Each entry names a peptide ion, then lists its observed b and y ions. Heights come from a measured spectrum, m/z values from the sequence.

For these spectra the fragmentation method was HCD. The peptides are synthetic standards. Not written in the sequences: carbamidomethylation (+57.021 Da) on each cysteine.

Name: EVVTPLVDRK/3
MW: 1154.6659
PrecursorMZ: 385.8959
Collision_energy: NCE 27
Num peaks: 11
147.1128 5 y1
229.1183 3 b2
303.2139 6 y2
315.7003 2 y5 2+
364.2267 100 y6 2+
414.7505 39 y7 2+
418.2408 8 y3
464.2847 9 y8 2+
517.3093 21 y4
630.3933 13 y5
727.4461 20 y6

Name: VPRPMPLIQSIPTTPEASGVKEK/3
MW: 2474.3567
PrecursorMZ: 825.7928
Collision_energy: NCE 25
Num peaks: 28
147.1128 1 y1
276.1554 1 y2
396.2335 1 b7 2+
452.7755 2 b8 2+
472.7560 4 y9 2+
516.8048 12 b9 2+
523.2798 4 y10 2+
560.3208 27 b10 2+
581.3228 2 b5
616.8629 15 b11 2+
622.3301 62 y12 2+
647.3723 1 y6
678.8721 2 y13 2+
718.4094 3 y7
722.3881 2 y14 2+
786.4174 1 y15 2+
791.4597 7 b7
904.5437 9 b8
944.5048 16 y9
1032.6023 2 b9
1045.5524 3 y10
1119.6343 8 b10
1146.6001 3 y11
1232.7184 32 b11
1243.6528 100 y12
1356.7369 2 y13
1443.7689 3 y14
1531.8665 1 b14

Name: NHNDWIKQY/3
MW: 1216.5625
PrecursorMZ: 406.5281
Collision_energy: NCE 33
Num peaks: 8
182.0812 59 y1
252.1091 100 b2
310.1397 18 y2
366.1520 9 b3
438.2347 27 y3
481.1790 69 b4
551.3188 9 y4
667.2583 21 b5

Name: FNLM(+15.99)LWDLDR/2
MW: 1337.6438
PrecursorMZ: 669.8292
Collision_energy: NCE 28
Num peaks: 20
175.1190 17 y1
262.1186 100 b2
290.1459 11 y2
375.2027 29 b3
403.2299 20 y3
409.2138 1 y6 2+
482.7315 7 y7 2+
518.2569 38 y4
522.2381 20 b4
539.2735 29 y8 2+
596.2950 5 y9 2+
635.3221 9 b5
704.3362 64 y5
817.4203 59 y6
821.4014 2 b6
936.4284 1 b7
964.4557 38 y7
1049.5125 1 b8
1077.5398 28 y8
1191.5826 4 y9

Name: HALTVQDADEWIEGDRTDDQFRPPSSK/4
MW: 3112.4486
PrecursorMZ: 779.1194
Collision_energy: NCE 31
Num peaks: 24
147.1128 44 y1
209.1033 83 b2
234.1448 15 y2
258.1448 32 y5 2+
322.1874 26 b3
383.1981 23 b7 2+
423.2350 34 b4
478.5759 18 y12 3+
522.3035 40 b5
531.2723 14 y9 2+
639.3097 25 y11 2+
765.3890 37 b7
774.8737 60 y13 2+
803.3844 42 y14 2+
867.9057 97 y15 2+
924.4478 100 y16 2+
951.4531 36 b9
1017.4874 63 y17 2+
1061.5375 26 y9
1080.4956 52 b10
1082.0087 26 y18 2+
1139.5222 33 y19 2+
1175.0408 30 y20 2+
1232.5542 32 y21 2+

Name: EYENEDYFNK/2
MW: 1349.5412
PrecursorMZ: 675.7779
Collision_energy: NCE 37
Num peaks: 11
147.1128 30 y1
261.1557 100 y2
293.1132 20 b2
408.2242 61 y3
422.1558 2 b3
571.2875 39 y4
686.3144 23 y5
815.3570 12 y6
929.4000 16 y7
1058.4425 11 y8
1221.5059 1 y9

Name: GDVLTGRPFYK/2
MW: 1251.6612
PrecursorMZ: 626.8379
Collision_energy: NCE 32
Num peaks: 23
147.1128 16 y1
173.0557 5 b2
272.1241 63 b3
310.1761 13 y2
385.2082 6 b4
398.7192 1 b8 2+
434.7374 8 y7 2+
457.2445 2 y3
486.2558 4 b5
491.2794 28 y8 2+
540.8137 30 y9 2+
553.7851 1 b10 2+
554.2973 11 y4
598.3271 4 y10 2+
699.3784 10 b7
710.3984 3 y5
767.4199 41 y6
796.4312 1 b8
868.4676 100 y7
943.4996 11 b9
981.5516 47 y8
1080.6200 4 y9
1106.5629 10 b10

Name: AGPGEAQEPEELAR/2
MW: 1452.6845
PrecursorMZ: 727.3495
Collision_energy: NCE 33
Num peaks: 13
129.0659 20 b2
175.1190 66 y1
226.1186 41 b3
283.1401 27 b4
412.1827 26 b5
521.7618 16 y9 2+
663.3203 59 y12 2+
714.3781 100 y6
843.4207 48 y7
971.4792 43 y8
1042.5164 81 y9
1171.5590 27 y10
1228.5804 33 y11